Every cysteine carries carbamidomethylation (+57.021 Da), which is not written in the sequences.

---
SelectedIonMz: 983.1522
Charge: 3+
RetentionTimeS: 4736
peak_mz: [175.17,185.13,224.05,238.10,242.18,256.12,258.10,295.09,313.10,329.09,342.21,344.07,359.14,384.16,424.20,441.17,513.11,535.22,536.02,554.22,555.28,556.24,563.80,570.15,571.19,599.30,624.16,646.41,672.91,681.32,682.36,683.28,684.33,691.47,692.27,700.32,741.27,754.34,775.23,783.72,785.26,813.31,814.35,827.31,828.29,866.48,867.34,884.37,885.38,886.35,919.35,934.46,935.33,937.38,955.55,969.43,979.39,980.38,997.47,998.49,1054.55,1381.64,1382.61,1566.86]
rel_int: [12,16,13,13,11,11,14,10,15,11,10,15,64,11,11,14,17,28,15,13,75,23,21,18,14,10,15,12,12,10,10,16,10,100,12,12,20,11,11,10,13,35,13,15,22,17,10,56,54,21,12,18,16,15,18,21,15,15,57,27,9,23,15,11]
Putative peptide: EAVDRELALGPSAQEPSAGPSGSGEPVPSR
Posterior probability: 99%
Modified residues: none
Chemical formula: C123H199N37O47
Calculated monoisotopic mass: 2946.4319 Da
Share of listed intensity explained: 63%
Measured neutral mass: 2946.435 Da
Fragment matches:
175.17  y1
359.14  y3
555.28  y5
684.33  y6
741.27  y7
828.29  y8
885.38  y9
535.22  y11^2
563.80  y12^2
599.30  y13^2
1381.64  y15
691.47  y15^2
700.32  b6
813.31  b7
884.37  b8
997.47  b9
1054.55  b10
1566.86  b15
783.72  b15^2
441.17  y4-NH3
554.22  b5-NH3
683.28  b6-NH3
969.43  a9
979.39  b20-H2O^2 or b9-H2O
556.24  y5 iso1
814.35  b7 iso1
886.35  y9 iso1
998.49  b9 iso1
1382.61  y15 iso1

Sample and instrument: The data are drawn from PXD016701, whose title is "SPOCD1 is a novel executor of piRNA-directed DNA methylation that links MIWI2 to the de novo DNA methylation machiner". The sample was obtained from Mus musculus. Recorded for this sample: material: foetal testis; time: embryonic day 16.5; genotype: Spocd1 HA-tagged (Spocd1HA/+); treatment: benzonase; extract: anti-HA immunoprecipitation. The digestion used trypsin. Tandem mass spectra were obtained on Orbitrap Fusion Lumos by means of HCD fragmentation. The fragment scans are low resolution (about ±0.5 m/z).